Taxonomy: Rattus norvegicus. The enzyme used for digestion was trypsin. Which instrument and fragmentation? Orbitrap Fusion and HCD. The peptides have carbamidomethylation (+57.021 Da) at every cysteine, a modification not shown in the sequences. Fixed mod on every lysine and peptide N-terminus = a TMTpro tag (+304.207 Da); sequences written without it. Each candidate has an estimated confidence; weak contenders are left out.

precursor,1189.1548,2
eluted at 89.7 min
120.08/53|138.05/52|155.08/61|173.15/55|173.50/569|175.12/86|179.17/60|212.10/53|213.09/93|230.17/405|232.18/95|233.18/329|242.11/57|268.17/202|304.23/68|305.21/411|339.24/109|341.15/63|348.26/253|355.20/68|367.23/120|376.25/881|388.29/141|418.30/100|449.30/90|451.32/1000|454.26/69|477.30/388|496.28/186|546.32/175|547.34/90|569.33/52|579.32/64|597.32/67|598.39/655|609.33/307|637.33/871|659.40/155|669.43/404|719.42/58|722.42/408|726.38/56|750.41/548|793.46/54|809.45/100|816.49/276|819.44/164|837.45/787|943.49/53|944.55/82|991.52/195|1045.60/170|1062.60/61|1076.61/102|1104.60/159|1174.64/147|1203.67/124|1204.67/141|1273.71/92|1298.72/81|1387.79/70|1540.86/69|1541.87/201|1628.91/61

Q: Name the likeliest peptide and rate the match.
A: ATCISPGLVETQFAFK
Reliability: secure

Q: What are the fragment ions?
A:
* 451.32 = y1
* 598.39 = y2
* 669.43 = y3
* 816.49 = y4
* 944.55 = y5
* 1045.60 = y6
* 1174.64 = y7
* 1273.71 = y8
* 722.42 = y10++
* 1540.86 = y11
* 376.25 = b1
* 477.30 = b2
* 637.33 = b3
* 750.41 = b4
* 837.45 = b5
* 991.52 = b7
* 1104.60 = b8
* 1203.67 = b9
* 819.44 = b5-H2O
* 348.26 = a1
* 449.30 = a2
* 609.33 = a3
* 809.45 = a5
* 1076.61 = a8
* 155.08 = internal PG
* 242.11 = internal SPG
* 268.17 = internal PGL
* 355.20 = internal ISPG
* 367.23 = internal PGLV
* 496.28 = internal PGLVE
* 597.32 = internal PGLVET
* 120.08 = immonium F
* 305.21 = whole tag
* 1204.67 = b9 iso1